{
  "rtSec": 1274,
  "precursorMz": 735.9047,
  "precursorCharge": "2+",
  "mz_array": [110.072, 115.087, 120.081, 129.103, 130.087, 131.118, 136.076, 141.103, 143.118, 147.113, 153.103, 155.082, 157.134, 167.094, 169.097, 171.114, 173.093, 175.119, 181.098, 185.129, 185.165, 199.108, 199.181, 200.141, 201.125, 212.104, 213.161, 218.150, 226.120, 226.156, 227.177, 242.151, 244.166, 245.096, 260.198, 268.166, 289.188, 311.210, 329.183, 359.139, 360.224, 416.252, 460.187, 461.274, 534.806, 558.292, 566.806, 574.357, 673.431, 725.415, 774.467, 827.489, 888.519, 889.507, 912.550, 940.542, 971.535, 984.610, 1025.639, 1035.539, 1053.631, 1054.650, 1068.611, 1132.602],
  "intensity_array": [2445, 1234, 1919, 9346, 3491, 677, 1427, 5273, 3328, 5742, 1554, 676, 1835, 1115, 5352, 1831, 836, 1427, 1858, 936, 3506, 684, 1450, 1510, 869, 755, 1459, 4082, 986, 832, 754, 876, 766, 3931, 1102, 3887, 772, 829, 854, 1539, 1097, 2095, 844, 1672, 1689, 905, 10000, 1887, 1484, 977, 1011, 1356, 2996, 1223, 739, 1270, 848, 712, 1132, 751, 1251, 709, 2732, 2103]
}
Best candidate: GLPAPM(ox)NTVLTAAAK
Confidence in the match: almost certain
Runners-up: n/a
Mods: oxidation on M6 | Calculated monoisotopic mass: 1469.7912 Da | Precursor error: +2.5 ppm | Share of listed intensity explained: 53% | Cleavages seen: 12 of 14 | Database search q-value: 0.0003
Peak annotations: 147.113 (y1), 218.150 (y2), 289.188 (y3), 360.224 (y4), 461.274 (y5), 574.357 (y6), 673.431 (y7), 774.467 (y8), 888.519 (y9), 1132.602 (y11), 566.806 (y11(2+)), 171.114 (b2), 268.166 (b3), 129.103 (y1-18), 130.087 (y1-17), 200.141 (y2-18), 201.125 (y2-17), 1068.611 (y11-64), 534.806 (y11-64(2+)), 558.292 (y11-17(2+)), 153.103 (b2-18), 143.118 (a2), 359.139 (PM(ox)N internal), 460.187 (PM(ox)NT internal)

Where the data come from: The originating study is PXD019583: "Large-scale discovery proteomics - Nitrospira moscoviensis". The material is from Nitrospira moscoviensis. Sample details: strain: M-1; genome: NZ_CP011801.1; material: cells; medium: NOB mineral salts medium with nitrite; setting: membrane bioreactor, steady state; extract: membrane protein fraction (DDM solubilised). enzyme=trypsin. Mass spectrometer used: Q Exactive.